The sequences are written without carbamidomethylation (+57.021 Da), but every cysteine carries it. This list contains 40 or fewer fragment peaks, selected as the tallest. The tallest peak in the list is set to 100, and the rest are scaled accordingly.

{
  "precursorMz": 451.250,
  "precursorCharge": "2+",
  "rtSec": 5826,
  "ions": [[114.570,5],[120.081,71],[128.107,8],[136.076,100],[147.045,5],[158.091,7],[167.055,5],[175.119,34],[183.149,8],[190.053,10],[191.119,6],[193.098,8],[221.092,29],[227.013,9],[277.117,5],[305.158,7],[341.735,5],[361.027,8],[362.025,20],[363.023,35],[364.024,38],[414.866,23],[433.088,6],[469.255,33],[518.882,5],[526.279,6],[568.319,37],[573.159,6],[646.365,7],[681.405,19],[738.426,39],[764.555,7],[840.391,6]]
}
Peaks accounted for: 175.119 (y1 +R); 469.255 (y3 +FF); 568.319 (y4 +V); 681.405 (y5 +L); 738.426 (y6 +G); 221.092 (b2 +YG); 158.091 (y1-NH3); 305.158 (y2-NH3); 193.098 (a2); 120.081 (imm. F); 136.076 (imm. Y)
Peptide: YGLVFFR (prob. 99%)
Modified residues: none
Molecular formula: C46H64N10O9
Calculated mass: 900.4858 Da
Backbone bonds with an ion: 5 of 6
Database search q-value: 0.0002
Protein: Msx2-interacting protein (Spen, Q62504)
Protein positions: 379-385
Organism: Mus musculus
Neutral mass: 900.485 Da
Residues whose order the peaks leave open: none

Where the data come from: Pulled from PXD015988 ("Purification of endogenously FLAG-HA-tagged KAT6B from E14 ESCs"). The sample originates from Mus musculus. Experimental condition: strain: E14 embryonic stem cells; material: nuclear extract; genotype: endogenous N-terminal FLAG-HA-tagged Kat6b; treatment: FLAG affinity purification, bait KAT6B; extract: anti-FLAG pull-down eluate, in-gel trypsin digest. Cleaved with trypsin. Measured on Orbitrap Fusion Lumos (HCD).